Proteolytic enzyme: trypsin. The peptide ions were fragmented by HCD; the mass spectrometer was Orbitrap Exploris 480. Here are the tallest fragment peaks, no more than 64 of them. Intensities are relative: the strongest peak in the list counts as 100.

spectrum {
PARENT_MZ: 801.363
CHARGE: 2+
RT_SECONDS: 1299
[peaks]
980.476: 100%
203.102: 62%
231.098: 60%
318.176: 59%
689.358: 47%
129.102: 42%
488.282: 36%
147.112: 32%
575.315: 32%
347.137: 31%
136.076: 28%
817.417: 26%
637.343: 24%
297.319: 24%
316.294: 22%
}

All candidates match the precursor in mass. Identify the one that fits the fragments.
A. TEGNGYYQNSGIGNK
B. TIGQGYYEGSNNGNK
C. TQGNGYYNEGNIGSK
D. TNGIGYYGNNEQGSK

TEGNGYYQNSGIGNK, option A. b and y ions that find a matching peak: 8 for A, 2 for B, 2 for C and 1 for D.

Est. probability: 99%
Explained peaks:
y9	980.476
a2	203.102
b2	231.098
y3	318.176
y7	689.358
y1-H2O	129.102
y5	488.282
y1	147.112
y6	575.315
Y immonium	136.076
y8	817.417